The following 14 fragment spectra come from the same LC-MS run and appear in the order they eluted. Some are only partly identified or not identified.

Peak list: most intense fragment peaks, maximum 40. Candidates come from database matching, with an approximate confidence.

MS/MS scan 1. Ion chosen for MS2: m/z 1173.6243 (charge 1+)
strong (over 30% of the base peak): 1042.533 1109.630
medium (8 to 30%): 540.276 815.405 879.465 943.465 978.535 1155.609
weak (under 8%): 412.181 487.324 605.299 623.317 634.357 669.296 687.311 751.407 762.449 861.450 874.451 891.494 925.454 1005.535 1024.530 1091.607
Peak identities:
- 487.324: y4
- 634.357: y5
- 762.449: y6
- 891.494: y7
- 1005.535: y8
- 412.181: b4
- 540.276: b5
- 687.311: b6
- 815.405: b7
- 943.465: b8
- 1042.533: b9
- 623.317: b6-CH4SO
- 669.296: b6-H2O
- 751.407: b7-CH4SO
- 879.465: b8-CH4SO
- 925.454: b8-H2O
- 978.535: b9-CH4SO
- 1024.530: b9-H2O
- 1109.630: precursor-CH4SO
- 1155.609: precursor-H2O
Possible peptides:
#1 APNEKM(ox)KQVL [99%]

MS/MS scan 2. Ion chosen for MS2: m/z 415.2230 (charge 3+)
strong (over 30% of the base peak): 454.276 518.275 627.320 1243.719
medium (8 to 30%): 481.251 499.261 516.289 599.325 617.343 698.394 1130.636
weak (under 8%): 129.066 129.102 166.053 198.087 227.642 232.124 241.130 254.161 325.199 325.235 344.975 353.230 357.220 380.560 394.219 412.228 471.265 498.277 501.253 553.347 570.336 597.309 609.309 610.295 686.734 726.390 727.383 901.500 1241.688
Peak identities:
- 166.053: y1
- 518.275: y4
- 617.343: y5
- 254.161: b2
- 325.199: b3
- 412.228: b4
- 499.261: b5
- 627.320: b6
- 726.390: b7
- 454.276: y4-CH4SO
- 501.253: y4-NH3
- 553.347: y5-CH4SO
- 394.219: b4-H2O
- 481.251: b5-H2O
- 241.130: b5-H2O²⁺
- 609.309: b6-H2O
- 610.295: b6-NH3
- 471.265: a5
- 599.325: a6
- 698.394: a7
- 353.230: internal VPR
Possible peptides:
#1 RPASSQVPRVM(ox) [99%]

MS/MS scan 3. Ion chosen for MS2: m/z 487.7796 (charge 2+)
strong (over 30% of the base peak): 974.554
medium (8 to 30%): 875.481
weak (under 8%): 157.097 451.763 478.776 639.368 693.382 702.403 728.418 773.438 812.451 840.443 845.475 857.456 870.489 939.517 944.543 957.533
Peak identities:
- 639.368: b6
- 702.403: y6-NH3
- 773.438: y7-NH3
- 870.489: y8-NH3
- 693.382: b7-NH3
- 840.443: b8-NH3
- 157.097: a2
- 478.776: precursor-H2O²⁺
- 974.554: precursor
Possible peptides:
#1 SPAARRAFV [60%]

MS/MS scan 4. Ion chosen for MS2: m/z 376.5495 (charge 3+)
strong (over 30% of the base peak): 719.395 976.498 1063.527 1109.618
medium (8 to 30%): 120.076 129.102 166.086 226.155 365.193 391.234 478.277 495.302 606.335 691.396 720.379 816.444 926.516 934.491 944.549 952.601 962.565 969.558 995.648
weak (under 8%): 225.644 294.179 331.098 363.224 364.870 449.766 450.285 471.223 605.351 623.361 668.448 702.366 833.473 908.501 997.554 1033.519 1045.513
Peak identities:
- 166.086: y1
- 294.179: y2
- 391.234: y3
- 495.302: b4
- 623.361: b5
- 365.193: b3-NH3
- 478.277: b4-NH3
- 605.351: b5-H2O
- 606.335: b5-NH3
- 719.395: b6-H2O
- 720.379: b6-NH3
- 816.444: b7-H2O
- 944.549: b8-H2O
Possible peptides:
#1 QPRIQNPKF [99%]

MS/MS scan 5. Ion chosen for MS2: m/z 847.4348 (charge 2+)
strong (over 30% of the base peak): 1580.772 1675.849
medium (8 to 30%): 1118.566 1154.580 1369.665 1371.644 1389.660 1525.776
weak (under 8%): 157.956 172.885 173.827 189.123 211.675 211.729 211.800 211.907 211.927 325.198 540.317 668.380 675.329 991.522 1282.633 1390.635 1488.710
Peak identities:
- 189.123: y2
- 991.522: y11
- 1154.580: y12
- 1282.633: y13
- 1369.665: y14
- 1525.776: y15
- 325.198: b3
- 1118.566: b10
- 675.329: b13²⁺
- 1488.710: b15-NH3
Possible peptides:
#1 APRSQYTTGRGSSGVGL [99%]

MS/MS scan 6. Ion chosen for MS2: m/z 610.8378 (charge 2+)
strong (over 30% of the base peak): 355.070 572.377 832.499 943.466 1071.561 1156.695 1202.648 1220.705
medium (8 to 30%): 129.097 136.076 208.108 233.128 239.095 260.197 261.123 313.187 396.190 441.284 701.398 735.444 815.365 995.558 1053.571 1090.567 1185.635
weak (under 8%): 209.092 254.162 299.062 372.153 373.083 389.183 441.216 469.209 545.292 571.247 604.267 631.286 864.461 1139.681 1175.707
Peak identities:
- 260.197: y2
- 572.377: y5
- 735.444: y6
- 832.499: y7
- 995.558: y8
- 389.183: b3
- 545.292: b9²⁺
- 208.108: b2-H2O
- 209.092: b2-NH3
- 372.153: b3-NH3
- 469.209: b4-NH3
- 631.286: b5-H2O
- 815.365: b7-H2O
- 943.466: b8-H2O
- 1071.561: b9-H2O
- 313.187: internal PSK
- 441.284: internal PSKK
- 701.398: internal PYPSKK
- 136.076: immonium Y
Possible peptides:
#1 QPYPYPSKKL [99%]

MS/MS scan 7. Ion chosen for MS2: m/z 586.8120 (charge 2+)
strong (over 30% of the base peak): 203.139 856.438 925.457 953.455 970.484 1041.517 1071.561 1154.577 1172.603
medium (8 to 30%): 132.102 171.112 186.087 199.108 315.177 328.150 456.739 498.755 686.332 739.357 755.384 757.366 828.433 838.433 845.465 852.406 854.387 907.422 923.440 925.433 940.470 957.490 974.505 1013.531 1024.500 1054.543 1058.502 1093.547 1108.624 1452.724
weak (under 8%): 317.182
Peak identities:
- 132.102: y1
- 203.139: y2
- 317.182: y3
- 845.465: y8
- 974.505: y9
- 1071.561: y10
- 199.108: b2
- 328.150: b3
- 686.332: b6
- 757.366: b7
- 856.438: b8
- 970.484: b9
- 1041.517: b10
- 828.433: y8-NH3
- 957.490: y9-NH3
- 1054.543: y10-NH3
- 739.357: b7-H2O
- 838.433: b8-H2O
- 953.455: b9-NH3
- 1024.500: b10-NH3
- 171.112: a2
- 186.087: internal NA
Possible peptides:
#1 TPEEKTAVNAL [99%]

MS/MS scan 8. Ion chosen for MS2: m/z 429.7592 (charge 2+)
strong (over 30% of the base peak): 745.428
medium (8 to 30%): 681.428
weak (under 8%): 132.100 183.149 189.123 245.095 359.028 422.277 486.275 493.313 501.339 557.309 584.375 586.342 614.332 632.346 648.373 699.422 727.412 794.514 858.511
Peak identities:
- 132.100: y1
- 189.123: y2
- 501.339: y5
- 648.373: y6
- 745.428: y7
- 486.275: b4
- 727.412: b7
- 584.375: y6-CH4SO
- 681.428: y7-CH4SO
- 422.277: b4-CH4SO
- 183.149: a2
- 699.422: a7
- 858.511: precursor
- 245.095: internal PM(ox)
- 557.309: internal PM(ox)KLA
- 614.332: internal PM(ox)KLAG
Possible peptides:
#1 IPM(ox)KLAGL [90%]
#2 IM(ox)PKAGLL [5%]
The fragments do not clearly separate these candidates.

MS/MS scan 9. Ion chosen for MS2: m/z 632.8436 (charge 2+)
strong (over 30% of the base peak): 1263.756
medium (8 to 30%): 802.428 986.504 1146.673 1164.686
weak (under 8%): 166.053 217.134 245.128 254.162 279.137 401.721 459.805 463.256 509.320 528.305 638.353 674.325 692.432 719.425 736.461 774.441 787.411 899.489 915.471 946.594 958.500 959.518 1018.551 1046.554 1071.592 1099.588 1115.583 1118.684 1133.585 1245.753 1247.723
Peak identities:
- 463.256: y4
- 802.428: b7
- 401.721: b7²⁺
- 899.489: b8
- 1046.554: b9
- 1133.585: b10
- 1115.583: b10-H2O
- 774.441: a7
Possible peptides:
#1 SPNPRLHPFSL [90%]

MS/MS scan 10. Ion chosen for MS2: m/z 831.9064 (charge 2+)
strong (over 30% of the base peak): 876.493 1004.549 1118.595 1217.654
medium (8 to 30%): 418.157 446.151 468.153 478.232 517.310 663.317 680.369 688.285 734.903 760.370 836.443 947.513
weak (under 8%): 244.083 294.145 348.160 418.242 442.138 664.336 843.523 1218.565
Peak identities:
- 418.242: y4
- 517.310: y5
- 680.369: y6
- 876.493: y8
- 947.513: y9
- 1004.549: y10
- 1118.595: y11
- 1217.654: y12
- 446.151: b4
- 418.157: a4
Possible peptides:
#1 SDNEVNGAPVYVVRSG [99%]

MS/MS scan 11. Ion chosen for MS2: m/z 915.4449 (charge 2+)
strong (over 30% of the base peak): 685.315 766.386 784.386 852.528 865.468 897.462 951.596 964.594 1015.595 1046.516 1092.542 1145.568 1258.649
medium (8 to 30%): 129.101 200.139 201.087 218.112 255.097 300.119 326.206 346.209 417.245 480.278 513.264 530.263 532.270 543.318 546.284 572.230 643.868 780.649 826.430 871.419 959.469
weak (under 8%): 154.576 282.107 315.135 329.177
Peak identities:
- 218.112: y2
- 346.209: y3
- 417.245: y4
- 546.284: y5
- 959.469: y10
- 1046.516: y11
- 1145.568: y12
- 1258.649: y13
- 300.119: b3
- 572.230: b6
- 685.315: b7
- 784.386: b8
- 871.419: b9
- 201.087: y2-NH3
- 329.177: y3-NH3
- 282.107: b3-H2O
- 766.386: b8-H2O
- 200.139: internal AK
Possible peptides:
#1 DPSSGQLVSGGVAEEAKQA [99%]

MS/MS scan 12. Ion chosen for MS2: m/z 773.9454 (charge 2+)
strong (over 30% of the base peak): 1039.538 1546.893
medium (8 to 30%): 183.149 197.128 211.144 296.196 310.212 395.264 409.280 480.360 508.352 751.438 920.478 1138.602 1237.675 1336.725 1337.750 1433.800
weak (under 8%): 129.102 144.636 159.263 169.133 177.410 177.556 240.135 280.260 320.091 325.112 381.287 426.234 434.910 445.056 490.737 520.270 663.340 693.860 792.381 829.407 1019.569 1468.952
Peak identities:
- 829.407: y7
- 1039.538: y9
- 520.270: y9²⁺
- 1138.602: y10
- 1237.675: y11
- 1433.800: y13
- 211.144: b2
- 310.212: b3
- 409.280: b4
- 508.352: b5
- 183.149: a2
- 381.287: a4
- 169.133: internal PV-CO
- 197.128: internal PV
- 296.196: internal PVV
- 395.264: internal PVVV
Possible peptides:
#1 LPVVVPLHSLDEKT [90%]

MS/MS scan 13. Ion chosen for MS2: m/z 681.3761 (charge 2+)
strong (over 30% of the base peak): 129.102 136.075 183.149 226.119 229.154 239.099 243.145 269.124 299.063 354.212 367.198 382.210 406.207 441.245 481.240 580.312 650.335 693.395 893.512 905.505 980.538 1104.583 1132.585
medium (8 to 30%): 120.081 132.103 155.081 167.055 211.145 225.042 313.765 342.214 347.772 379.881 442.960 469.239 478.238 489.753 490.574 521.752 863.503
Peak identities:
- 239.099: y2
- 367.198: y3
- 481.240: y4
- 580.312: y5
- 693.395: y6
- 893.512: y8
- 980.538: y9
- 269.124: b4
- 382.210: b5
- 469.239: b6
- 863.503: b10-H2O
- 354.212: a5
- 441.245: a6
- 342.214: internal VNK
- 406.207: internal NKY
- 136.075: immonium Y
Possible peptides:
#1 GGGPISSILVNKYG [99%]

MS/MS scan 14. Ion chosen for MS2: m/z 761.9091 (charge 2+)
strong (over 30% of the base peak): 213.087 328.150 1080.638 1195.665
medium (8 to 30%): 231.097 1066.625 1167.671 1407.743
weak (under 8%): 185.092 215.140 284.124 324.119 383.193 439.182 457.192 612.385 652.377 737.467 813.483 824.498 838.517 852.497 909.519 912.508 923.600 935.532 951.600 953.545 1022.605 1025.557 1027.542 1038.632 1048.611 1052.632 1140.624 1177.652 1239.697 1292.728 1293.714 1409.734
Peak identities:
- 231.097: y2
- 328.150: y3
- 457.192: y4
- 1027.542: y9
- 1140.624: y10
- 1239.697: y11
- 213.087: b2
- 284.124: b3
- 383.193: b4
- 652.377: b6
- 852.497: b8
- 953.545: b9
- 1066.625: b10
- 1195.665: b11
- 1292.728: b12
- 1407.743: b13
- 439.182: y4-H2O
- 1293.714: y12-NH3
- 935.532: b9-H2O
- 1048.611: b10-H2O
- 1177.652: b11-H2O
- 185.092: a2
- 824.498: a8
- 1038.632: a10
- 1167.671: a11
- 215.140: internal LT
Possible peptides:
#1 DPAVIRSLTLEPDP [99%]

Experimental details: The analysed material came from Homo sapiens. Sample details: strain: C1R.B*07:02; material: B-lymphoblastoid cells; genotype: transfected with HLA-B*07:02; treatment: uninfected; extract: HLA class I peptides immunopurified with W6/32 antibody; fraction: pool 2. The peptides went into the measurement without being digested by a protease. Recorded on Q Exactive.